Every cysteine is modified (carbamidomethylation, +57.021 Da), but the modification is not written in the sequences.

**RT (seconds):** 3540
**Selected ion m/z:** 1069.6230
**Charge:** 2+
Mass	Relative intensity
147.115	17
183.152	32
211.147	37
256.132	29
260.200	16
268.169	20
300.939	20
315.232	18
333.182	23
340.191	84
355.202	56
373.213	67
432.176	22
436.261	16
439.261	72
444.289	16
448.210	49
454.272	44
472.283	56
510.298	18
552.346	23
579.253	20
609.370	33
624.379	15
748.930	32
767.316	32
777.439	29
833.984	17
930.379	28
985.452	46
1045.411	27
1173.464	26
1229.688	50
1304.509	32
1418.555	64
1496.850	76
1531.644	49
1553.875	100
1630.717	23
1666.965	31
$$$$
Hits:
* ATTVVIGPGLGLDDQSQLILK | 90%
Mods: none
Formula: C95H164N24O31
Calculated mass: 2137.1994 Da
Precursor mass error: +15.0 ppm
Backbone bonds with an ion: 7 of 20
Taxon: Carnobacterium divergens
Assigned peaks: 147.115 -> y1 | 256.132 -> b3-H2O | 260.200 -> y2 | 355.202 -> b4-H2O | 373.213 -> b4 | 444.289 -> a5 | 454.272 -> b5-H2O | 472.283 -> b5 | 624.379 -> b7-H2O | 748.930 -> y14++ | 777.439 -> y15++ | 833.984 -> y16++ | 1229.688 -> y11 | 1496.850 -> y14 | 1553.875 -> y15 | 1666.965 -> y16
Likely co-fragmented peptide: GIPLEVINMQDYGMMNGEK (2+), giving 268.169 -> b3 | 333.182 -> y3 | 510.298 -> b5 | 609.370 -> b6

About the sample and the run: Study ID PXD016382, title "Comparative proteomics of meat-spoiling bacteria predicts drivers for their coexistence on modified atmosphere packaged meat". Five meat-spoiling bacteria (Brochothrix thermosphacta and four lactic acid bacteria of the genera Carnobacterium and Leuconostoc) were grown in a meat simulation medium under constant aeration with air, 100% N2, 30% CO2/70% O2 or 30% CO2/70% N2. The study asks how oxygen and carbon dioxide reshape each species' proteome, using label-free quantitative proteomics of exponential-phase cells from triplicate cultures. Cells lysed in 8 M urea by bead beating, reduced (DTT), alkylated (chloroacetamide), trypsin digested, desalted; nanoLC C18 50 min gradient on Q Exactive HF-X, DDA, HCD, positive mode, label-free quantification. Digested with trypsin. Acquisition: HCD on Q Exactive HF-X.